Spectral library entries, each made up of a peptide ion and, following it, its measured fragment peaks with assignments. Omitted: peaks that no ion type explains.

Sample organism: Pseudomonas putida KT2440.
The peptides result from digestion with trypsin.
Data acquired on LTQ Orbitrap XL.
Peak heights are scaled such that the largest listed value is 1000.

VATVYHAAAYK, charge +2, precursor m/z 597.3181
```
> 84.0810 (183) "Imm-K-NH3"
> 110.0710 (65) "Imm-H"
> 129.1021 (1000) "y1-H2O"
> 130.0862 (67) "y1-NH3"
> 136.0750 (72) "Imm-Y"
> 143.1178 (291) "a2"
> 147.1123 (308) "y1"
> 171.1120 (508) "b2"
> 254.1485 (373) "b3-H2O"
> 272.1602 (168) "b3"
> 412.2068 (164) "y7++"
> 512.2662 (410) "y9++"
> 523.2903 (67) "y5"
> 588.3142 (178) "parent-H2O++"
> 660.3455 (177) "y6"
> 823.4085 (656) "y7"
> 1023.5248 (76) "y9"
```
Certainty: 99%